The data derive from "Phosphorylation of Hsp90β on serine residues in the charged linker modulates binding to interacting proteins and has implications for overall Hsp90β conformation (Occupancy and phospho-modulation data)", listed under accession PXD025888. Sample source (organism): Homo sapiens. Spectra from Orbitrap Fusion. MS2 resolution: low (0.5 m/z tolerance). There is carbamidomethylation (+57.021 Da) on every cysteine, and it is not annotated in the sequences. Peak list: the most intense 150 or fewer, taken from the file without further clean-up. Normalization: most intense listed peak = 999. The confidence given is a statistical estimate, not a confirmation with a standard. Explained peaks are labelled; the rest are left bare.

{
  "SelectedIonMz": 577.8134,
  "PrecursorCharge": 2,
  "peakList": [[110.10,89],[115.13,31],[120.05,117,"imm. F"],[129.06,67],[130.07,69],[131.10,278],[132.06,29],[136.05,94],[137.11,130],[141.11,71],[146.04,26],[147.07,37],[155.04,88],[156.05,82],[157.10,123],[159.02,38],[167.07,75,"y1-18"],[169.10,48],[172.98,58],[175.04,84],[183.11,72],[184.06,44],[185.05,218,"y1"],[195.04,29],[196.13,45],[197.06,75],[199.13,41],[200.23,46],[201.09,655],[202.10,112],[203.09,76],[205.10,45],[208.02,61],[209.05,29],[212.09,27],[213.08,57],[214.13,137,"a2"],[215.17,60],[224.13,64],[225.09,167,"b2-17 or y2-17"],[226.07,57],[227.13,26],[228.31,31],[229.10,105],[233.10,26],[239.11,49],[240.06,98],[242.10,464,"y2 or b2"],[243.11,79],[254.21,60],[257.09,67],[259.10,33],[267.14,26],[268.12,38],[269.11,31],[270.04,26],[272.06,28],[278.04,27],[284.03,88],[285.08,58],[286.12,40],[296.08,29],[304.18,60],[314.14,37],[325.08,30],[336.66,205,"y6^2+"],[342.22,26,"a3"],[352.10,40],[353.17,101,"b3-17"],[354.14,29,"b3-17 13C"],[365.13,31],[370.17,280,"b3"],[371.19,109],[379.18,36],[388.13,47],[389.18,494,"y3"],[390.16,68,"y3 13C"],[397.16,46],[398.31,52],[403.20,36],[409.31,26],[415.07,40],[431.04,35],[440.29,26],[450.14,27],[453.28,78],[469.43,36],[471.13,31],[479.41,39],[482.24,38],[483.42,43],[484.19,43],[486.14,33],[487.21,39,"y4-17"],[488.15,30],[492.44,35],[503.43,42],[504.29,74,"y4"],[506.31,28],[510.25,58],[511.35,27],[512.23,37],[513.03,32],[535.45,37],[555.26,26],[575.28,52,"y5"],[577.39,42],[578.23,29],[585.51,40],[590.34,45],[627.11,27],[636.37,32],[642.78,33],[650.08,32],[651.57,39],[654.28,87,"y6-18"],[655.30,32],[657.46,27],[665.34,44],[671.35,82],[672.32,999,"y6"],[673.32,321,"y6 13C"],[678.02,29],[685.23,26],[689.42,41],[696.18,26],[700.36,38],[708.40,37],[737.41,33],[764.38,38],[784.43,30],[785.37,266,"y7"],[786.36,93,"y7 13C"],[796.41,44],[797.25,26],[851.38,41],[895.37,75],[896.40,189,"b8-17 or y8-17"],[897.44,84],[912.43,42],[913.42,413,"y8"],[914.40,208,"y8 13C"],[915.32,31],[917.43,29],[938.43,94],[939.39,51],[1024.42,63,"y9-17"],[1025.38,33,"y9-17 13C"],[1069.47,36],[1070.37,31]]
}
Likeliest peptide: LQQLPADFGR(+10.01) (0.99)
Modifications: a heavy SILAC label on R10 | Elemental formula: C45[13C]6H81N11[15N]4O15 | Error: +0.3 ppm | Matched intensity: 44% | Bond coverage: 7 of 9 | Source protein: Leucine-rich repeat-containing protein 59 (LRRC59, Q96AG4) | Taxon: Homo sapiens | Residues the ladder does not order: L1-Q2, F8-G9